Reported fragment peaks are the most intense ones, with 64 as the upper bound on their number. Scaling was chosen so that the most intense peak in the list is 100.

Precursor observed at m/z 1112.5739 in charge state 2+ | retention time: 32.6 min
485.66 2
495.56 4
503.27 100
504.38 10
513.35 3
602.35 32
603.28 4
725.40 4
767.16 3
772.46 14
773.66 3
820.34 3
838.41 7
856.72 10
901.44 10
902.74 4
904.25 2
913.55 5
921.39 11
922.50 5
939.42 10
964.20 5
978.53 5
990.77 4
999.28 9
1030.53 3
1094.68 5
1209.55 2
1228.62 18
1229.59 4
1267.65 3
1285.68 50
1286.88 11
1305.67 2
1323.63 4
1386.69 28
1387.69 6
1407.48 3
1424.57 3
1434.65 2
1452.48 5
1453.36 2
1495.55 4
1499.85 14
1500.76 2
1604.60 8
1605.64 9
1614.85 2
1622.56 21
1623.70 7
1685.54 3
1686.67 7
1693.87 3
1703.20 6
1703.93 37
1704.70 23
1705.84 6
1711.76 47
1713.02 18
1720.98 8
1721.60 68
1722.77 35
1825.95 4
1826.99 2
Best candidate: LIATNPDLTGPTEEGIVPAC(cam)R
Est. probability: 0.99
Elemental formula: C95H158N26O33S; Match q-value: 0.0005; Neutral mass: 2223.133 Da
Labelled peaks:
503.27: y4
1285.68: y12
1711.76: y16
1703.93: b17-18
602.35: y5
1386.69: y13
1228.62: y11
772.46: y7
1499.85: y14
921.39: b9-18
1286.88: y12 iso1
856.72: y16^2
901.44: y8
939.42: b9
504.38: y4 iso1
838.41: b8
1387.69: y13 iso1
964.20: y18^2
913.55: y17^2
978.53: b10-18
603.28: y5 iso1
1323.63: b13
1825.95: y17
1229.59: y11 iso1
725.40: b7
1693.87: y16-18
1030.53: y9
820.34: b8-18
513.35: b5
1267.65: y12-18
1826.99: y17 iso1
1305.67: b13-18
1614.85: y15
1434.65: b14-18
1500.76: y14 iso1

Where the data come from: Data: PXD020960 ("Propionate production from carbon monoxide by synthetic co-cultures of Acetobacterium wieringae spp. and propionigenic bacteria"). Organisms in this study: Acetobacterium wieringae and Anaerotignum neopropionicum DSM 3847. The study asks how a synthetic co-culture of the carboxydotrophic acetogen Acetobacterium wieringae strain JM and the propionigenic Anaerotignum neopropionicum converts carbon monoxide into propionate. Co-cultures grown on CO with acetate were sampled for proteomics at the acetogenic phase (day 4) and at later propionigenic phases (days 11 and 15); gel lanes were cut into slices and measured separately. Sample conditions: strain: Acetobacterium wieringae strain JM + Anaerotignum neopropionicum DSM 3847; material: cell pellet; treatment: carbon monoxide with 20 mM acetate; medium: basal medium with 1 mM formate, 0.1 g/L yeast extract, 20 mM acetate, CO/N2/CO2 (50:30:20) headspace; time: day 15; extract: SDS lysate, in-gel trypsin digest; fraction: gel slice 3. The sample was digested using trypsin. Acquisition details: instrument LTQ Orbitrap, fragmentation CID. Low-resolution MS/MS; allow 0.5 m/z on fragment masses.